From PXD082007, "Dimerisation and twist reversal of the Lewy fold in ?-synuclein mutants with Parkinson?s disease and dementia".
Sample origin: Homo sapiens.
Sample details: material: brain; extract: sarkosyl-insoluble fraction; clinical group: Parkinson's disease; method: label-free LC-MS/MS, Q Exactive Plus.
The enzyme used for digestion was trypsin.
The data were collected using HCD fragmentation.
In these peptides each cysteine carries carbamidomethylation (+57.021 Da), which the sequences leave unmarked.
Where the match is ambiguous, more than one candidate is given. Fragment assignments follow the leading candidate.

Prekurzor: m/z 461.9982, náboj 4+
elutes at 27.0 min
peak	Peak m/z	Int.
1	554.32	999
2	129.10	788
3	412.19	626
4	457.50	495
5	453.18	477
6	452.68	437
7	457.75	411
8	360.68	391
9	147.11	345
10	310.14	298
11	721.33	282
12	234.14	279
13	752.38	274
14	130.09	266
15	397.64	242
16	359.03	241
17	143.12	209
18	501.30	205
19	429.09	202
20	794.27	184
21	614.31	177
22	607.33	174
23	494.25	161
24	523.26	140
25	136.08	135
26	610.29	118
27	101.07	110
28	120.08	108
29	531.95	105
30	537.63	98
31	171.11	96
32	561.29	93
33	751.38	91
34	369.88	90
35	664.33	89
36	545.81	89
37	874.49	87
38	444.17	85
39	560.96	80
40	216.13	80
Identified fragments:
a1	101.07
y1-18	129.10
y1-17	130.09
internal GL-28	143.12
y1	147.11
internal GL	171.11
y2-18	216.13
y2	234.14
internal PPD	310.14
b7-18^2	360.68
y11^3	369.88
b4-17	412.19
precursor-18^4	457.50
precursor-17^4	457.75
y5	501.30
internal PDPGR	523.26
y11-17^2	545.81
y11^2	554.32
internal PGRPAQ	607.33
b13-17^2	664.33
b7-17	721.33
Candidate sequences:
1) QSGRPPDPGRPAQPGLSK | 0.60
Neutral mass: 1843.964 Da